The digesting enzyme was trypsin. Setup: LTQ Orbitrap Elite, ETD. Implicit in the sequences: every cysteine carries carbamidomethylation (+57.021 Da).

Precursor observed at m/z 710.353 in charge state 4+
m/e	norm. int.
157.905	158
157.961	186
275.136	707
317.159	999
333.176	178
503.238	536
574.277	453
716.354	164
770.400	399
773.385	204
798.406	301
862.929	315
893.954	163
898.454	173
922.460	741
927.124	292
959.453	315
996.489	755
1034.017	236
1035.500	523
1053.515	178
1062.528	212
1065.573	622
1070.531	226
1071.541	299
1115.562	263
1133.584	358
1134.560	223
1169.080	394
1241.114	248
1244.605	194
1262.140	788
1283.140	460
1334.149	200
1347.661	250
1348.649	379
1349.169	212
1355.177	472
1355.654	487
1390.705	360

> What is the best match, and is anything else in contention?
1) EQDVVQGWRETSPTRGEPVPAWEGK - 99%

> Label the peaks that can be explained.
| m/z | ion |
|---|---|
| 275.136 | c2 |
| 317.159 | z3 |
| 333.176 | y3 |
| 503.238 | z4 |
| 574.277 | z5 |
| 716.354 | c6 |
| 770.400 | z7 |
| 773.385 | c7 |
| 798.406 | z15^2+ |
| 862.929 | z16^2+ |
| 893.954 | c15^2+ |
| 898.454 | z24^3+ |
| 922.460 | c16^2+ |
| 959.453 | c8 |
| 996.489 | z9 |
| 1034.017 | z18^2+ |
| 1035.500 | c18^2+ |
| 1053.515 | z10 |
| 1062.528 | z19^2+ |
| 1115.562 | c9 |
| 1133.584 | c20^2+ |
| 1169.080 | c21^2+ |
| 1244.605 | c10 |
| 1262.140 | c22^2+ |
| 1283.140 | z23^2+ |
| 1355.177 | c24^2+ |

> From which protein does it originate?
Microtubule-associated protein 1A (Map1a, Q9QYR6), residues 1623 to 1647.

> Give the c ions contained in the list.
c2, c6, c7, c8, c9, c10, c15, c16, c18, c20, c21, c22 and c24.

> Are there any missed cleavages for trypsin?
missed=2; after R9 and R15.

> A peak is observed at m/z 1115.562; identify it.
At m/z 1115.562 the ion is c9, which denotes the first 9 residues (EQDVVQGWR), charge 1+.